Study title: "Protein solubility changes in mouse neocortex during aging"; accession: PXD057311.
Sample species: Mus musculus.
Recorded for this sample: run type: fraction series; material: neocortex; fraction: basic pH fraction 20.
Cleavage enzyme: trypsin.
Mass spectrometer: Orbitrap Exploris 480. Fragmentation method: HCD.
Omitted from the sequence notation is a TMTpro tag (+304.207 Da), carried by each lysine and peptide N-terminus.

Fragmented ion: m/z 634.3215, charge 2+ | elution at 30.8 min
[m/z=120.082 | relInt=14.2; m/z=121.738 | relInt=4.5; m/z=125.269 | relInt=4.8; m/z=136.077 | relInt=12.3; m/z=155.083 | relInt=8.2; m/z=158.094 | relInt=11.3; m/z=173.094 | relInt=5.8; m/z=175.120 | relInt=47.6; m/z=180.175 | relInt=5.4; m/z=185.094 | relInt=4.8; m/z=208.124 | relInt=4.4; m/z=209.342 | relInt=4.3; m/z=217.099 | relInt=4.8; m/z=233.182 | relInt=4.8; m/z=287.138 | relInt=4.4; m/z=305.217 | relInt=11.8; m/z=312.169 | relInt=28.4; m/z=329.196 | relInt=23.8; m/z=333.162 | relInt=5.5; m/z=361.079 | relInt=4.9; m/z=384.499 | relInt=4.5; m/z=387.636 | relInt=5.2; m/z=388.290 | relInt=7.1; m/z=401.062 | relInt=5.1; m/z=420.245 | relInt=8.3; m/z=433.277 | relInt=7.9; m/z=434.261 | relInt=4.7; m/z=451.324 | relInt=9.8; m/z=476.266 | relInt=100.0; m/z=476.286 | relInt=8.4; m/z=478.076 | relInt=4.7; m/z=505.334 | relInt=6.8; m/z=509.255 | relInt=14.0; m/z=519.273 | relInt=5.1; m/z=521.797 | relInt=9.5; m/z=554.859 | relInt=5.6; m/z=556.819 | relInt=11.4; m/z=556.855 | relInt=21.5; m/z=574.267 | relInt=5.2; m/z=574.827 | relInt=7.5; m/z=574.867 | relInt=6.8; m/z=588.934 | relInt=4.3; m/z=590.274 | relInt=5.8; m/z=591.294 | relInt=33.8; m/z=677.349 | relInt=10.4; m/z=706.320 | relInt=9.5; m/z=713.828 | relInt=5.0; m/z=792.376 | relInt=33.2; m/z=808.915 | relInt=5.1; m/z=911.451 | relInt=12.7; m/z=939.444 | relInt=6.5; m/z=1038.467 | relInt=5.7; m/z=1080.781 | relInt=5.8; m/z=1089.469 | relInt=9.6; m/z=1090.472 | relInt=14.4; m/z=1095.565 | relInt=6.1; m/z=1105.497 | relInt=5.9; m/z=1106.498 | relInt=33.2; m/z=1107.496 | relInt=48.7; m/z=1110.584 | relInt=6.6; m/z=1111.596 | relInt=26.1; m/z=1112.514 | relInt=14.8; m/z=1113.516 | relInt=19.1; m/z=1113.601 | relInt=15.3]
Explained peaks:
y4: 476.266
y1: 175.120
y5: 591.294
b4: 792.376
y3-17: 312.169
y3: 329.196
imm. F: 120.082
a5: 911.451
cleaved tag: 305.217
y1-17: 158.094
b3: 677.349
y6: 706.320
int(PG): 155.083
b1: 433.277
b5: 939.444
y5-17: 574.267
Top candidate: QEDDFPGR
Conf.: 0.99
Mods: only the fixed ones; Molecular formula: C48[13C]7H83N13[15N]2O19; Calculated monoisotopic mass: 1266.6165 Da; Matched intensity: 45%; Backbone bonds with an ion: 6 of 7; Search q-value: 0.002; From protein: Myelin transcription factor 1-like protein (Myt1l, P97500); Protein positions: 364-371; Protein's organism: Mus musculus; Order taken from the database: P6-G7